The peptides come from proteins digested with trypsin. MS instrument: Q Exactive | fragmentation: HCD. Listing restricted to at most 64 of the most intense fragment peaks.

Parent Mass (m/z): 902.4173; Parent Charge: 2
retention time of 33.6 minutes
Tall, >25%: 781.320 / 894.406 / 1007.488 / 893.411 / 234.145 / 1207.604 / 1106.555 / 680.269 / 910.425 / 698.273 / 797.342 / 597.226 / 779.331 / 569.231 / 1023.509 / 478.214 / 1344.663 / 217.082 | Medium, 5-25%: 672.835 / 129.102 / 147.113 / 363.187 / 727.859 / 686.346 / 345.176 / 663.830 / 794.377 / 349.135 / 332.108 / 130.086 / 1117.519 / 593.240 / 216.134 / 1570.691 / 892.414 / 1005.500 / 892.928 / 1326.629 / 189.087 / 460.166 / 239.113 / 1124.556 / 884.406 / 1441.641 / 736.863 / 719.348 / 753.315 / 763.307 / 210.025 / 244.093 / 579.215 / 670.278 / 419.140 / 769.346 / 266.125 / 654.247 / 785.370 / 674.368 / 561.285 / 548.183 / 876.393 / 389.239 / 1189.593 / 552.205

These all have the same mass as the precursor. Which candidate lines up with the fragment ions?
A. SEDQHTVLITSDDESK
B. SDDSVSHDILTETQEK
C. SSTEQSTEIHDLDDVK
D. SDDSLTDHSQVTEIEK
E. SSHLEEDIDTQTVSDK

Which one? A, SEDQHTVLITSDDESK.

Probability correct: 99%
Matched peaks:
* 129.102 = y_1-H2O
* 130.086 = y_1-NH3
* 147.113 = y_1
* 189.087 = a_2
* 216.134 = y_2-H2O
* 217.082 = b_2
* 234.145 = y_2
* 239.113 = internal HT
* 244.093 = internal DQ
* 266.125 = internal QH
* 332.108 = b_3
* 345.176 = y_3-H2O
* 363.187 = y_3
* 419.140 = internal TSDD
* 460.166 = b_4
* 478.214 = y_4
* 569.231 = a_5
* 579.215 = b_5-H2O
* 593.240 = y_5
* 597.226 = b_5
* 663.830 = y_12-H2O²⁺
* 670.278 = a_6
* 672.835 = y_12²⁺
* 680.269 = y_6
* 698.273 = b_6
* 727.859 = y_13-H2O²⁺
* 736.863 = y_13²⁺
* 763.307 = y_7-H2O
* 769.346 = a_7
* 779.331 = b_7-H2O
* 781.320 = y_7
* 785.370 = y_14-H2O²⁺
* 794.377 = y_14²⁺
* 797.342 = b_7
* 876.393 = y_8-H2O
* 892.414 = b_8-H2O
* 893.411 = precursor-H2O²⁺
* 894.406 = y_8
* 910.425 = b_8
* 1005.500 = b_9-H2O
* 1007.488 = y_9
* 1023.509 = b_9
* 1106.555 = y_10
* 1124.556 = b_10
* 1189.593 = y_11-H2O
* 1207.604 = y_11
* 1344.663 = y_12
* 1441.641 = b_13
* 1570.691 = b_14